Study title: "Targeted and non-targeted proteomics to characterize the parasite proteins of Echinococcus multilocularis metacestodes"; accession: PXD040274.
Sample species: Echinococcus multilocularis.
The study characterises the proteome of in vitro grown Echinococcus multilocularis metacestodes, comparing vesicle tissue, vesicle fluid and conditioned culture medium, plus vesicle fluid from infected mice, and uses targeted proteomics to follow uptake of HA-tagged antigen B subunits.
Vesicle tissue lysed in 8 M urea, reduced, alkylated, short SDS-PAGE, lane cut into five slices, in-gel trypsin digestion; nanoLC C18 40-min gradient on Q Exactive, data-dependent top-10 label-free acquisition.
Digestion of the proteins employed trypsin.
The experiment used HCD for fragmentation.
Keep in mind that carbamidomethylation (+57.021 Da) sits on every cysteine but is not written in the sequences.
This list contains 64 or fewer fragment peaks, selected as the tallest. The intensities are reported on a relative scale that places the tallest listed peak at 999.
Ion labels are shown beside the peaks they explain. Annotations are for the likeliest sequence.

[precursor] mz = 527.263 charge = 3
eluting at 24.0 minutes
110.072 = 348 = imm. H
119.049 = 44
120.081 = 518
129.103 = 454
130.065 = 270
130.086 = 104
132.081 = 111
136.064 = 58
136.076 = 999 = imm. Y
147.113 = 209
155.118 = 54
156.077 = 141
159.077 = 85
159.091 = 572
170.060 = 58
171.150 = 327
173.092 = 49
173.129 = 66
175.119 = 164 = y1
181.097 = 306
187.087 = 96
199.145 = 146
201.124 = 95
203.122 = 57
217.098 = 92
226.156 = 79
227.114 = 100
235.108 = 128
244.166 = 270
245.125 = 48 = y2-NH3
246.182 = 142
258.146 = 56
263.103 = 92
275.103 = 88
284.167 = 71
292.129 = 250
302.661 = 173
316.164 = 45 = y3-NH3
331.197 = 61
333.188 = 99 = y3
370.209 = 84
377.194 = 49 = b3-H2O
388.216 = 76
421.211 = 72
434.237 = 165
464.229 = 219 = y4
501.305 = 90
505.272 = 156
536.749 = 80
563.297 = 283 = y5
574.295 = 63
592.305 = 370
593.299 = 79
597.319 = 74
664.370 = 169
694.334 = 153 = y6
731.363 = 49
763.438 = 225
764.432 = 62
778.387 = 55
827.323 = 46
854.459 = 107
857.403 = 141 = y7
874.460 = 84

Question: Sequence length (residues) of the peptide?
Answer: 13 residues long.

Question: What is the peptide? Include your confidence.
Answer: HKESIQYMVMASR - secure